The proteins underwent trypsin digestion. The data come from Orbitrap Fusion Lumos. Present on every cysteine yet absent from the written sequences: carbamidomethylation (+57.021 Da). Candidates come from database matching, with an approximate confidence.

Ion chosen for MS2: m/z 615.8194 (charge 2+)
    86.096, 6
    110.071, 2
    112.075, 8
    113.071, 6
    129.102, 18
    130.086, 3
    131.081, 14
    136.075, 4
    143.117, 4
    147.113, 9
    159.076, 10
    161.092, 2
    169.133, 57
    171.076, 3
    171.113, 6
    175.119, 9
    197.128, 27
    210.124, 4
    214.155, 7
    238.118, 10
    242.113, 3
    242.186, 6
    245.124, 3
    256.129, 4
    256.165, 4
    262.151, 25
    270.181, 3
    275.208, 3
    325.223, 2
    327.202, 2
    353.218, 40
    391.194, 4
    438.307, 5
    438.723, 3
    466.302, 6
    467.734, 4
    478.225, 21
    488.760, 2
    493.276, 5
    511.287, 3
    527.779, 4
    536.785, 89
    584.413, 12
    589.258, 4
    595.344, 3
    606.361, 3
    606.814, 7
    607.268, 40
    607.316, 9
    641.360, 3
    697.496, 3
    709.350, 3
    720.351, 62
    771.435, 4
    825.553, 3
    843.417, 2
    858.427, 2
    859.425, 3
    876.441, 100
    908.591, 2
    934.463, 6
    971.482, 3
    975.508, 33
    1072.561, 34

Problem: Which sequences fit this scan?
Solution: GTPVK(fo)IESESR [90%]

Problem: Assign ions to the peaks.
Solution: 86.096 (imm(L/I)), 131.081 (a2), 159.076 (b2), 169.133 (internal-PV-CO), 175.119 (y1), 197.128 (internal-PV), 238.118 (b3-H2O), 242.186 (internal-K(fo)I-CO), 245.124 (y2-NH3), 256.129 (b3), 256.165 (internal-VK(fo)), 262.151 (y2), 270.181 (internal-K(fo)I), 353.218 (internal-PVK(fo)), 391.194 (y3), 438.723 (y7++), 466.302 (internal-PVK(fo)I), 478.225 (y4), 493.276 (b5-H2O), 511.287 (b5), 527.779 (y9-H2O++), 536.785 (y9++), 589.258 (y5-H2O), 595.344 (internal-PVK(fo)IE), 606.361 (b6-H2O), 606.814 (precursor-H2O++), 607.268 (y5), 607.316 (precursor-H2O++ M+1), 720.351 (y6), 858.427 (y7-H2O), 876.441 (y7), 975.508 (y8), 1072.561 (y9)